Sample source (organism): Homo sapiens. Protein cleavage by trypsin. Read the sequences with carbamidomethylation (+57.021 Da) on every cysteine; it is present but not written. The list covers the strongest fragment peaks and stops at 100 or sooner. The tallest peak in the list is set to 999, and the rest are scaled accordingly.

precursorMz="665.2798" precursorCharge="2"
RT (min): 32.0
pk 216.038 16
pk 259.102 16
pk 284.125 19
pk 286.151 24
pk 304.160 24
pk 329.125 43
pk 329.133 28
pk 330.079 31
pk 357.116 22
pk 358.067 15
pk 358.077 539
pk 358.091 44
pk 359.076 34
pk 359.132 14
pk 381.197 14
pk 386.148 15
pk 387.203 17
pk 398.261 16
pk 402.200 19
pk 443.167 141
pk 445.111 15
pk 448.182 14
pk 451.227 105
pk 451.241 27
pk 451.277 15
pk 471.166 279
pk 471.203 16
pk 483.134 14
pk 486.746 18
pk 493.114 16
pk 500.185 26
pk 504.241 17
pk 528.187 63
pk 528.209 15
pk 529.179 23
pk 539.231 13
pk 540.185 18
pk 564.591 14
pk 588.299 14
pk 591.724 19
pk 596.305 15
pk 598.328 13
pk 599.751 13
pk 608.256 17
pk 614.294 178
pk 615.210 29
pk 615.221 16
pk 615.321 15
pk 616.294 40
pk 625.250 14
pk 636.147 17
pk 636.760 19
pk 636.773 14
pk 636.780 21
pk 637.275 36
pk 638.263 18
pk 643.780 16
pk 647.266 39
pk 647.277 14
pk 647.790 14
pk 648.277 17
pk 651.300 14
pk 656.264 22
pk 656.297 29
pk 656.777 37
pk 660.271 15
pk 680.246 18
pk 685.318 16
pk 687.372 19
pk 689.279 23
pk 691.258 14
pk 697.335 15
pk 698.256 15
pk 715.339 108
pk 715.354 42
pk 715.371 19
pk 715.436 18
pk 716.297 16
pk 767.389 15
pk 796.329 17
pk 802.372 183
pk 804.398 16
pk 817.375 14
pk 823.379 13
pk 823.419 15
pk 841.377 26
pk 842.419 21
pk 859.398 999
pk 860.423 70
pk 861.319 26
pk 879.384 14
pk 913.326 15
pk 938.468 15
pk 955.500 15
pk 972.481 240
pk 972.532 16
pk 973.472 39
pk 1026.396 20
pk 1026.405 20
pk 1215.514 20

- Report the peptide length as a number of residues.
  11 residues in total.

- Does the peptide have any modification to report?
  Yes. On the peptide: phosphorylation on Y3.

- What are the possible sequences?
  GGY[Phospho]IGSTYFER [99%]

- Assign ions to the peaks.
  y7 = 859.398, b3 = 358.077, b4 = 471.166, y8 = 972.481, y6 = 802.372, y4 = 614.294, a4 = 443.167, y5 = 715.339, y3 = 451.227, b5 = 528.187, prec-98(2+) = 616.294, prec-17(2+) = 656.777, a3 = 330.079, y7-18 = 841.377, b8-18 = 861.319, y2-18 = 286.151, y2 = 304.160, prec-18(2+) = 656.264, y9 = 1215.514, b9 = 1026.396, y8(2+) = 486.746, y9(2+) = 608.256, b6 = 615.221, b7-18 = 698.256, y5-18 = 697.335, y10(2+) = 636.773, y9-17(2+) = 599.751